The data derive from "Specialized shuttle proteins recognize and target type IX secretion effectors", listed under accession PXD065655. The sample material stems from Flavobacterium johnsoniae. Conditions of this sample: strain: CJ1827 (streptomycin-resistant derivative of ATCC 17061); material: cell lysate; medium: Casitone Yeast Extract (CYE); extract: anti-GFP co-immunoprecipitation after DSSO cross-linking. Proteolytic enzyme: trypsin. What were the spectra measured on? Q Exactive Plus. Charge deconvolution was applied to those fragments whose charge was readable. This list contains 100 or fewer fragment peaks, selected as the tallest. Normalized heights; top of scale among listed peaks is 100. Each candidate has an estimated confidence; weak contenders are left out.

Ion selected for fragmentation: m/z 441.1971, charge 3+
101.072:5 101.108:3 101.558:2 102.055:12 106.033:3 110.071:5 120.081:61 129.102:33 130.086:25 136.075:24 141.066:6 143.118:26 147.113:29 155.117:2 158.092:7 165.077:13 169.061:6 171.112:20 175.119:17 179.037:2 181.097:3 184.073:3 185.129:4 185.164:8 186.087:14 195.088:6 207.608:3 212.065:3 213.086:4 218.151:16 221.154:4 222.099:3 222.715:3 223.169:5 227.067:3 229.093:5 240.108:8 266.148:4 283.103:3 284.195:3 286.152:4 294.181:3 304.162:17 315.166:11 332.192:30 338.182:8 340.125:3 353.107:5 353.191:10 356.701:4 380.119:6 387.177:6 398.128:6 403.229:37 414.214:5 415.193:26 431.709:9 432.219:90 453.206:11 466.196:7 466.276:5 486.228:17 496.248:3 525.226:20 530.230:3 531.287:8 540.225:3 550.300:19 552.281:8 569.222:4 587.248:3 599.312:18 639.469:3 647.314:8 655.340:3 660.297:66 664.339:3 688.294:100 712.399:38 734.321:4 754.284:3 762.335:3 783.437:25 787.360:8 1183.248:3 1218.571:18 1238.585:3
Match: ANNNEDNFANAK [0.99]
Modifications: none | Monoisotopic mass: 1320.5695 Da | Mass error: +0.0 ppm | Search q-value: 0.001 | Source protein: Tetratricopeptide TPR_2 repeat protein (Fjoh_2585, A5FGQ1) | Residues: 196-207 | Order not fixed by the main ion series: A1-N2, N3-D6
Assigned peaks:
- 101.108: imm K
- 102.055: imm E
- 120.081: imm F
- 129.102: y(1)-H2O
- 130.086: y(1)-NH3
- 147.113: y(1)
- 158.092: a(2)
- 169.061: b(2)-NH3
- 186.087: b(2)
- 218.151: y(2)
- 283.103: b(3)-NH3
- 315.166: y(3)-NH3
- 332.192: y(3)
- 403.229: y(4)
- 550.300: y(5)
- 647.314: y(6)-NH3
- 664.339: y(6)
- 762.335: y(7)-NH3